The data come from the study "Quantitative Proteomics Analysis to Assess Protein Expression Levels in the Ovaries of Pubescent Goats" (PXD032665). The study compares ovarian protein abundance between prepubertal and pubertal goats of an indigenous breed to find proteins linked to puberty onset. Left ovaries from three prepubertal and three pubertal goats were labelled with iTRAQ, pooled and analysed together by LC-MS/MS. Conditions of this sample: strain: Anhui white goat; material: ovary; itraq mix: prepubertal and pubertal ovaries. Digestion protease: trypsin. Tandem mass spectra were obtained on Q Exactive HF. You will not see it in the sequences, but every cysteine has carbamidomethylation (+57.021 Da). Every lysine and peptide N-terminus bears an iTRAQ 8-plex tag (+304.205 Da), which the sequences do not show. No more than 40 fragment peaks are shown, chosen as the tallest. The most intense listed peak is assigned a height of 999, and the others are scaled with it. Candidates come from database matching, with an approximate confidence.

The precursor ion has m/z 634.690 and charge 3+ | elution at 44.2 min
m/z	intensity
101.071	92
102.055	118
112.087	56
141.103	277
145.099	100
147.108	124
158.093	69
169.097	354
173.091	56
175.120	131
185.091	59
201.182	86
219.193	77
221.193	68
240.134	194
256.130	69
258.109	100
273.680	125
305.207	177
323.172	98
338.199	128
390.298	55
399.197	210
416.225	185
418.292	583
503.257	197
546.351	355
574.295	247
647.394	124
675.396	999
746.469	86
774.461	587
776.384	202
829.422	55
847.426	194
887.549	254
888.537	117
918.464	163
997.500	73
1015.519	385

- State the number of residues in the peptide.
  The peptide has 16 residues.

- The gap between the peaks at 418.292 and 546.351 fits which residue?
  Gap: 128.059 | Match: glutamine (Q) | Residue mass: 128.059

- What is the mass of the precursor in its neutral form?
  1901.048 Da, from (m/z − 1.00728) × 3.

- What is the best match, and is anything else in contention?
  IQEVLPAATTASPGSR
Est. probability: 99%
Other candidates: none found

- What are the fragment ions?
  imm(Q) = 101.071, imm(E) = 102.055, imm(R-NH3) = 112.087, internal PA-CO = 141.103, y(1)-NH3 = 158.093, internal PA = 169.097, internal AT = 173.091, y(1) = 175.120, internal SP = 185.091, internal PAA = 240.134, internal ASP = 256.130, internal QE = 258.109, a(1) = 390.298, y(4)-NH3 = 399.197, y(4) = 416.225, b(1) = 418.292, y(5) = 503.257, b(2) = 546.351, y(6) = 574.295, a(3) = 647.394, b(3) = 675.396, a(4) = 746.469, b(4) = 774.461, y(8) = 776.384, y(9)-H2O = 829.422, y(9) = 847.426, b(5) = 887.549, y(10) = 918.464, y(11)-H2O = 997.500, y(11) = 1015.519

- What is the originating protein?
  Serpin family A member 5 (SERPINA5, A0A452F014), residues 27 to 42; the same sequence is also encoded elsewhere (other genes: 1).

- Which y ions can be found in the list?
  y1, y4, y5, y6, y8, y9, y10 and y11.

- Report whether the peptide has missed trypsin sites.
  Missed cleavages: none.